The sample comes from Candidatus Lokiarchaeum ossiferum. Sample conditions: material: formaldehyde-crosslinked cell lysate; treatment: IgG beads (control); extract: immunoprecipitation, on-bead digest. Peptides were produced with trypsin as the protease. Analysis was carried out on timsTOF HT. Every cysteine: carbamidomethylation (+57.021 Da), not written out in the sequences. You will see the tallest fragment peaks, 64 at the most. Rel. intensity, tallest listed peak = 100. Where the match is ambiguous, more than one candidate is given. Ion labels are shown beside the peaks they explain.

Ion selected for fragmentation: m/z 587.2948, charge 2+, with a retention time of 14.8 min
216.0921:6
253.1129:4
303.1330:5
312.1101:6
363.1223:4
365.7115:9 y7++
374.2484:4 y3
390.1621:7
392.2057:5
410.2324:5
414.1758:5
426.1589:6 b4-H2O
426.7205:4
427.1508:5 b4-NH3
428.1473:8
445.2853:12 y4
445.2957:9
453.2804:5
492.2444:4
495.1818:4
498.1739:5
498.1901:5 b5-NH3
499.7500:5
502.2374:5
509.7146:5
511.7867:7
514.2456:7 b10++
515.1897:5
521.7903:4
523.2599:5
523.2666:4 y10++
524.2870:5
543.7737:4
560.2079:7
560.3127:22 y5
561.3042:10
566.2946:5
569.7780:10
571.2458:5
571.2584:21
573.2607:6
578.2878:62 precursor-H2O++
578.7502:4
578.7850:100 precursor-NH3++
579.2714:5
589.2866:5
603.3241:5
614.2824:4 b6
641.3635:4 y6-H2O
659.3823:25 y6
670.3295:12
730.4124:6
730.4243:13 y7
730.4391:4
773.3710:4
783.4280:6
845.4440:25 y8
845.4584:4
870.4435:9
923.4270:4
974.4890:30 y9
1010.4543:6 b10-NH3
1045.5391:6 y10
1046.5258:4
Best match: QAEDAVDAARK
Probability: 99%
Modified residues: none
Calculated mass: 1172.5786 Da
Share of listed intensity explained: 57%
Bond coverage: 9 of 10
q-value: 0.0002
Source protein: Ketoisovalerate oxidoreductase subunit VorA (NEF87_002421, A0ABY6HRK0)
Location: 286-296
Measured neutral mass: 1172.575 Da
Stretches of unproven order: A9-R10